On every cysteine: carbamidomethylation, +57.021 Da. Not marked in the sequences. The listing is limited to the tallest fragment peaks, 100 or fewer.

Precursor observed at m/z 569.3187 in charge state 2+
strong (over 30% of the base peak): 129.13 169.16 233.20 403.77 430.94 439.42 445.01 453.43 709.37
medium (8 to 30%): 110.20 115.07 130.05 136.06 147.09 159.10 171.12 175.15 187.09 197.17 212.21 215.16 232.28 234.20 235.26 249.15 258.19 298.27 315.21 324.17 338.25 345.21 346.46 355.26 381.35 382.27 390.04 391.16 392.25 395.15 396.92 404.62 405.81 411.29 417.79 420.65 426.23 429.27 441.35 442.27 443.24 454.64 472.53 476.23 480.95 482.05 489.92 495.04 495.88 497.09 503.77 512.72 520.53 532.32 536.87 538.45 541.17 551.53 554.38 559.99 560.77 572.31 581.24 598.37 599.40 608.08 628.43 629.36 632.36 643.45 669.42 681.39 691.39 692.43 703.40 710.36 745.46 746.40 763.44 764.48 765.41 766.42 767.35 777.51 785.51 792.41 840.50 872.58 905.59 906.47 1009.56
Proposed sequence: KGEKEHPVTL
ID confidence: 99%
Could also be: nothing close
Intensity explained: 24%
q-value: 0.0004
Observed mass: 1136.623 Da
Order not shown by the fragments: G2-E3, K4-E5, T9-L10
Peak assignments: [(110.20, "imm H"), (169.16, "b_2-NH3+"), (233.20, "y_2+"), (298.27, "b_3-NH3+"), (315.21, "b_3+"), (403.77, "b_7++"), (426.23, "b_4-NH3+"), (429.27, "y_4+"), (453.43, "b_8++"), (554.38, "b_5-H2O+"), (572.31, "b_5+"), (691.39, "b_6-H2O+"), (709.37, "b_6+"), (710.36, "b_6+ isotope"), (905.59, "b_8+"), (1009.56, "y_9+")]

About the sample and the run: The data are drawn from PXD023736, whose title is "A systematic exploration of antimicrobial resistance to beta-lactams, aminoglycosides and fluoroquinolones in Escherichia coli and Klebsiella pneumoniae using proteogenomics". The sample was obtained from Escherichia coli. The sample: material: cell pellet; medium: Mueller-Hinton II broth; time: overnight culture. Protease used: trypsin. Mass spectrometer Orbitrap Fusion Lumos, fragmentation HCD. Fragment tolerance: 0.5 m/z.